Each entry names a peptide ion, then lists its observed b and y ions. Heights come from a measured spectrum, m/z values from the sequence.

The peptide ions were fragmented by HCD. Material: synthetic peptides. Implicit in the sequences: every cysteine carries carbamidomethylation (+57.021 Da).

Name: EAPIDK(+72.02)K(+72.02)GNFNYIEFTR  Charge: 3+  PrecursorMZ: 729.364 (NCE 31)
    175.119; 21 [y1]
    201.087; 19 [b2]
    276.167; 13 [y2]
    276.642; 1 [y4(2+)]
    298.140; 13 [b3]
    333.184; 7 [y5(2+)]
    411.224; 3 [b4]
    414.716; 1 [y6(2+)]
    423.235; 34 [y3]
    471.738; 1 [y7(2+)]
    492.256; 1 [b8(2+)]
    545.272; 2 [y8(2+)]
    549.277; 2 [b9(2+)]
    552.278; 100 [y4]
    602.293; 1 [y9(2+)]
    622.812; 1 [b10(2+)]
    630.804; 1 [y10(2+)]
    665.362; 71 [y5]
    730.862; 4 [y11(2+)]
    761.365; 1 [b12(2+)]
    828.425; 44 [y6]
    830.920; 1 [y12(2+)]
    926.483; 11 [b7]
    942.468; 40 [y7]
    983.504; 2 [b8]
    993.502; 1 [y15(2+)]
    1089.536; 18 [y8]
    1097.547; 4 [b9]
    1203.579; 5 [y9]
    1260.601; 19 [y10]
    1358.659; 1 [b11]
    1460.717; 3 [y11]
    1521.722; 1 [b12]
    1634.806; 1 [b13]
    1660.833; 1 [y12]

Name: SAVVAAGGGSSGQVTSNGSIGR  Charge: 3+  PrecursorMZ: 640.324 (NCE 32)
    159.076; 31 [b2]
    173.116; 1 [y3(2+)]
    175.119; 14 [y1]
    232.140; 19 [y2]
    258.145; 80 [b3]
    345.224; 5 [y3]
    345.680; 2 [y7(2+)]
    357.213; 19 [b4]
    428.250; 17 [b5]
    432.257; 2 [y4]
    489.278; 20 [y5]
    499.287; 10 [b6]
    556.309; 3 [b7]
    581.794; 1 [y12(2+)]
    603.321; 25 [y6]
    613.330; 3 [b8]
    670.352; 2 [b9]
    682.332; 1 [y15(2+)]
    690.353; 48 [y7]
    710.842; 2 [y16(2+)]
    746.361; 3 [y17(2+)]
    757.384; 2 [b10]
    781.880; 2 [y18(2+)]
    791.401; 100 [y8]
    831.414; 1 [y19(2+)]
    844.416; 2 [b11]
    890.469; 40 [y9]
    901.437; 1 [b12]
    1018.528; 6 [y10]
    1029.496; 7 [b13]
    1075.549; 12 [y11]
    1128.564; 1 [b14]
    1162.581; 6 [y12]
    1249.613; 2 [y13]
    1306.635; 1 [y14]
    1420.677; 2 [y16]
    1491.715; 1 [y17]
    1562.752; 1 [y18]

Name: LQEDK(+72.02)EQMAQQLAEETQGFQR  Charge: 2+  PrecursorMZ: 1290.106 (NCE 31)
    175.119; 53 [y1]
    242.150; 38 [b2]
    303.178; 28 [y2]
    371.193; 44 [b3]
    450.246; 6 [y3]
    486.219; 30 [b4]
    507.267; 100 [y4]
    635.326; 44 [y5]
    686.336; 29 [b5]
    701.319; 13 [b11(2+)]
    736.374; 45 [y6]
    793.380; 20 [b13(2+)]
    865.416; 52 [y7]
    943.437; 38 [b7]
    994.459; 80 [y8]
    1047.500; 2 [y17(2+)]
    1065.486; 76 [b18(2+)]
    1065.496; 76 [y9]
    1074.477; 42 [b8]
    1145.514; 4 [b9]
    1178.580; 15 [y10]
    1203.050; 5 [b20(2+)]
    1401.631; 3 [b11]
    1434.697; 26 [y12]
    1505.734; 33 [y13]
    1514.716; 9 [b12]
    1636.775; 5 [y14]
    1764.833; 10 [y15]
    1843.838; 5 [b15]
    1893.876; 16 [y16]

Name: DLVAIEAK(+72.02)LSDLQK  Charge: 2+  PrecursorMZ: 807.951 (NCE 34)
    147.113; 22 [y1]
    229.118; 100 [b2]
    275.171; 12 [y2]
    328.187; 75 [b3]
    388.255; 14 [y3]
    399.224; 52 [b4]
    503.282; 25 [y4]
    512.308; 7 [b5]
    590.314; 40 [y5]
    641.350; 3 [b6]
    703.398; 25 [y6]
    903.515; 18 [y7]
    912.504; 4 [b8]
    974.552; 30 [y8]
    1103.594; 50 [y9]
    1216.678; 24 [y10]
    1287.715; 33 [y11]

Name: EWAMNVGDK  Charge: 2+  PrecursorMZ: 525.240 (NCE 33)
    147.113; 13 [y1]
    262.140; 10 [y2]
    316.129; 5 [b2]
    319.161; 47 [y3]
    332.160; 1 [y6(2+)]
    367.679; 1 [y7(2+)]
    387.166; 2 [b3]
    418.230; 29 [y4]
    518.207; 1 [b4]
    532.273; 58 [y5]
    663.313; 57 [y6]
    734.350; 100 [y7]
    920.429; 2 [y8]

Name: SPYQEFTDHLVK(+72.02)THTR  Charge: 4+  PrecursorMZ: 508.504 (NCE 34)
    175.119; 24 [y1]
    185.092; 38 [b2]
    207.116; 5 [y3(2+)]
    257.640; 5 [y4(2+)]
    276.167; 24 [y2]
    348.155; 7 [b3]
    355.205; 24 [y8(3+)]
    357.698; 12 [y5(2+)]
    393.547; 6 [y9(3+)]
    407.233; 18 [y6(2+)]
    413.226; 36 [y3]
    427.230; 9 [y10(3+)]
    463.775; 17 [y7(2+)]
    476.214; 6 [b4]
    476.253; 13 [y11(3+)]
    514.273; 59 [y4]
    519.267; 4 [y12(3+)]
    532.304; 41 [y8(2+)]
    561.953; 3 [y13(3+)]
    589.817; 19 [y9(2+)]
    605.257; 6 [b5]
    616.308; 7 [y14(3+)]
    640.341; 100 [y10(2+)]
    648.659; 2 [y15(3+)]
    713.875; 37 [y11(2+)]
    714.389; 99 [y5]
    778.397; 51 [y12(2+)]
    813.458; 86 [y6]
    842.426; 15 [y13(2+)]
    853.373; 2 [b7]
    923.958; 6 [y14(2+)]
    926.542; 43 [y7]
    1063.601; 9 [y8]
    1178.628; 6 [y9]
    1279.675; 4 [y10]

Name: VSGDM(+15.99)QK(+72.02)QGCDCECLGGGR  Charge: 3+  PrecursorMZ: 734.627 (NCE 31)
    175.119; 19 [y1]
    187.108; 7 [b2]
    230.137; 2 [y5(2+)]
    232.140; 10 [y2]
    289.162; 24 [y3]
    346.183; 100 [y4]
    359.156; 6 [b4]
    417.687; 10 [b7(2+)]
    459.267; 42 [y5]
    481.716; 1 [b8(2+)]
    506.192; 7 [b5]
    510.227; 4 [b9(2+)]
    512.203; 2 [y9(2+)]
    619.298; 1 [y6]
    634.250; 22 [b6]
    834.366; 17 [b7]
    908.371; 1 [y8]
    962.425; 11 [b8]
    1019.446; 6 [b9]
    1051.903; 1 [y18(2+)]

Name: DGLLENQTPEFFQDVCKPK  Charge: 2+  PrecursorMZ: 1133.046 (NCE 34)
    147.113; 16 [y1]
    173.056; 12 [b2]
    244.166; 38 [y2]
    286.140; 100 [b3]
    372.261; 11 [y3]
    399.224; 10 [b4]
    528.266; 10 [b5]
    532.291; 28 [y4]
    631.360; 23 [y5]
    642.309; 10 [b6]
    649.316; 23 [y10(2+)]
    746.387; 17 [y6]
    871.416; 9 [b8]
    990.480; 8 [y16(2+)]
    1021.514; 16 [y8]
    1168.582; 14 [y9]
    1394.677; 97 [y11]
    1495.725; 29 [y12]

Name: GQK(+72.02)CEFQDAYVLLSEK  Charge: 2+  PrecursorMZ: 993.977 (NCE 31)
    147.113; 33 [y1]
    186.087; 36 [b2]
    276.155; 15 [y2]
    363.187; 90 [y3]
    386.203; 100 [b3]
    476.271; 56 [y4]
    546.234; 2 [b4]
    589.356; 73 [y5]
    650.269; 1 [b10(2+)]
    656.843; 1 [y11(2+)]
    675.277; 2 [b5]
    688.424; 32 [y6]
    822.345; 4 [b6]
    851.487; 25 [y7]
    920.925; 1 [b15(2+)]
    922.524; 20 [y8]
    950.404; 1 [b7]
    1037.551; 38 [y9]
    1065.431; 1 [b8]
    1165.610; 28 [y10]
    1312.678; 31 [y11]
    1398.599; 1 [b11]
    1441.721; 25 [y12]
    1511.683; 1 [b12]
    1601.752; 1 [y13]
    1624.768; 1 [b13]

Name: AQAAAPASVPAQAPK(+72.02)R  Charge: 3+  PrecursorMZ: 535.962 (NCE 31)
    175.119; 75 [y1]
    200.103; 21 [b2]
    236.648; 3 [y3(2+)]
    271.140; 29 [b3]
    272.166; 8 [y4(2+)]
    336.195; 1 [y5(2+)]
    342.177; 14 [b4]
    375.235; 1 [y2]
    413.214; 29 [b5]
    420.240; 62 [y7(2+)]
    472.288; 60 [y3]
    543.325; 38 [y4]
    581.304; 11 [b7]
    668.336; 40 [b8]
    671.383; 19 [y5]
    742.421; 22 [y6]
    767.405; 7 [b9]
    839.473; 100 [y7]
    938.542; 5 [y8]
    1025.574; 3 [y9]
    1193.664; 2 [y11]

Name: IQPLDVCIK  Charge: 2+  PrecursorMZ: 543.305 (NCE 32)
    147.113; 13 [y1]
    242.150; 43 [b2]
    260.197; 5 [y2]
    317.665; 1 [y5(2+)]
    339.203; 3 [b3]
    420.228; 14 [y3]
    422.733; 31 [y7(2+)]
    452.287; 1 [b4]
    519.296; 12 [y4]
    634.323; 14 [y5]
    747.407; 10 [y6]
    844.460; 100 [y7]

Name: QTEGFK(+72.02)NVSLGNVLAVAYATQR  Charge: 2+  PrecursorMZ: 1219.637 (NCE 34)
    175.119; 23 [y1]
    230.114; 9 [b2]
    303.178; 6 [y2]
    359.156; 2 [b3]
    404.225; 11 [y3]
    416.178; 4 [b4]
    475.262; 19 [y4]
    563.246; 9 [b5]
    638.326; 22 [y5]
    709.363; 55 [y6]
    763.362; 2 [b6]
    808.431; 28 [y7]
    879.468; 30 [y8]
    992.552; 31 [y9]
    1091.621; 16 [y10]
    1176.589; 2 [b10]
    1205.664; 15 [y11]
    1262.685; 71 [y12]
    1375.769; 32 [y13]
    1462.801; 100 [y14]
    1561.870; 25 [y15]
    1675.913; 29 [y16]
    1876.029; 12 [y17]

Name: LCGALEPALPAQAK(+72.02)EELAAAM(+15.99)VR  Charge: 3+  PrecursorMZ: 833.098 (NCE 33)
    175.119; 100 [y1]
    274.187; 20 [y2]
    331.143; 27 [b3]
    421.223; 20 [y3]
    492.260; 53 [y4]
    563.297; 79 [y5]
    634.334; 87 [y6]
    747.418; 52 [y7]
    786.906; 18 [y14(2+)]
    875.938; 19 [b16(2+)]
    876.461; 58 [y8]
    927.493; 17 [y17(2+)]
    967.998; 24 [b18(2+)]
    1005.503; 80 [y9]
    1048.556; 9 [y19(2+)]
    1205.620; 38 [y10]
    1276.657; 31 [y11]
    1404.715; 14 [y12]
    1572.805; 20 [y14]

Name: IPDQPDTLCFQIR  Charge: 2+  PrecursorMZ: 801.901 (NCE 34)
    175.119; 19 [y1]
    211.144; 6 [b2]
    288.203; 6 [y2]
    326.171; 10 [b3]
    416.262; 4 [y3]
    454.230; 11 [b4]
    563.330; 9 [y4]
    575.290; 3 [y9(2+)]
    723.361; 19 [y5]
    745.359; 10 [y12(2+)]
    836.445; 11 [y6]
    937.492; 23 [y7]
    1052.519; 11 [y8]
    1149.572; 100 [y9]
    1277.631; 9 [y10]
    1392.658; 20 [y11]
    1489.710; 5 [y12]